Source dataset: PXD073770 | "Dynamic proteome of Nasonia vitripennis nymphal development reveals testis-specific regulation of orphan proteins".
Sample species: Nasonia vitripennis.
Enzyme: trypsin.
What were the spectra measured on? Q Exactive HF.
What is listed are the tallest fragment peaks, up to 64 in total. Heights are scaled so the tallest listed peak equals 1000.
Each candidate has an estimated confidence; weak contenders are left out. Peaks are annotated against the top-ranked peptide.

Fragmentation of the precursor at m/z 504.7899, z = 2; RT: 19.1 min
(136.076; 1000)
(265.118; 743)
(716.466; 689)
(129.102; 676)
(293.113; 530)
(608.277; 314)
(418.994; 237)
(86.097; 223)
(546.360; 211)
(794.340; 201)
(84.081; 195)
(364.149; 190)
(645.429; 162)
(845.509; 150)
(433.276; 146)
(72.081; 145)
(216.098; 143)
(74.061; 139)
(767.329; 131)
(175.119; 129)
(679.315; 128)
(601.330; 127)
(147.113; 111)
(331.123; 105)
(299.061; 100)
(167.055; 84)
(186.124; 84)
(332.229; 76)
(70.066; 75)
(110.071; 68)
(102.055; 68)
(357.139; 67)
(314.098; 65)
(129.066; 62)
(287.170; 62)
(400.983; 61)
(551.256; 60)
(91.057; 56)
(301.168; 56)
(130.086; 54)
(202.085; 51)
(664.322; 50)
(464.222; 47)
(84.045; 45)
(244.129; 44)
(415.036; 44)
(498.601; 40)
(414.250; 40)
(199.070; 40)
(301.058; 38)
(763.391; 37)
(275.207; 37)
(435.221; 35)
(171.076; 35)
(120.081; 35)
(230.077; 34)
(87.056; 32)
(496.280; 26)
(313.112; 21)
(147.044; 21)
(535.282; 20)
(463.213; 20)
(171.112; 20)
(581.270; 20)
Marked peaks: y1 +K (147.113), y2 +K (275.207), y3 +G (332.229), y4 +T (433.276), y5 +L (546.360), y6 +V (645.429), y7 +A (716.466), y8 +E (845.509), b2 +YE (293.113), b3 +A (364.149), b4 +V (463.213), y1-H2O (129.102), y1-NH3 (130.086), y8-H2O^2 (414.250), a2 (265.118), a4 (435.221), precursor-NH3^2 (496.280), internal AV (171.112), internal GK (186.124), internal TGK (287.170), immonium V (72.081), immonium T (74.061), immonium E-H2O (84.045), immonium K-NH3 (84.081), immonium L/I (86.097), immonium E (102.055), immonium Y (136.076)
Top candidate: YEAVLTGKK
Assignment confidence: firm
Modified residues: none | Theoretical neutral mass: 1007.5651 Da | Precursor mass error: +0.1 ppm | Precursor neutral mass: 1007.565 Da